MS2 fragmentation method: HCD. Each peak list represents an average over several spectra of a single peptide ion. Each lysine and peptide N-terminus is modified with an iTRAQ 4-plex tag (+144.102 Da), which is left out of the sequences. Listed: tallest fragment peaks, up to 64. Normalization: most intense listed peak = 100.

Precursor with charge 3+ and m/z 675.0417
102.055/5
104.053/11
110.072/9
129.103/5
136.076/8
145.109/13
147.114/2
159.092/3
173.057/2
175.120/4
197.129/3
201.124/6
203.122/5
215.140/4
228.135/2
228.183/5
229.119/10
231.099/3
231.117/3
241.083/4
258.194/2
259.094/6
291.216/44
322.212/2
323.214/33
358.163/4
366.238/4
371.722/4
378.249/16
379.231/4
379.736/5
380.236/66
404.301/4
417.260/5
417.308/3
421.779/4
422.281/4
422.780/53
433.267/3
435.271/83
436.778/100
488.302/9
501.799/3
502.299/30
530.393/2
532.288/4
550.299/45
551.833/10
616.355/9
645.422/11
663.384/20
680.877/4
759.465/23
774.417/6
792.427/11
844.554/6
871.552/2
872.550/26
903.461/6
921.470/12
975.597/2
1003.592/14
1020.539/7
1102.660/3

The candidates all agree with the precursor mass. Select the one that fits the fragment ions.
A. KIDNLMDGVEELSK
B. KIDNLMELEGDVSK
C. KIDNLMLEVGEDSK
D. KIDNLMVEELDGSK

The peptide is KIDNLMVEELDGSK (D).

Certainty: 99%
Peak identities: 436.778 (b5++), 435.271 (y3+), 380.236 (b4++), 550.299 (y4+), 291.216 (y1+), 323.214 (b3++), 502.299 (b6++), 872.550 (b5+), 759.465 (b4+), 663.384 (y5+), 378.249 (y2+), 1003.592 (b6+), 145.109 (whole tag), 921.470 (y7+), 792.427 (y6+), 645.422 (b3+), 104.053 (imm M), 551.833 (b7++), 229.119 (int. ID), 616.355 (b8++), 1020.539 (y8+), 844.554 (a5+), 259.094 (int. EE), 903.461 (y7-H2O+), 201.124 (int. ID-CO), 774.417 (y6-H2O+), 102.055 (imm E), 203.122 (int. MV-CO), 417.260 (y3-H2O+), 358.163 (int. VEE), 371.722 (b4-NH3++), 532.288 (y4-H2O+), 241.083 (int. EE-H2O), 680.877 (b9++), 231.099 (int. EE-CO), 417.308 (b1+), 1102.660 (b7+), 231.117 (int. MV), 530.393 (b2+), 975.597 (a6+), 228.135 (int. NL), 173.057 (int. DG)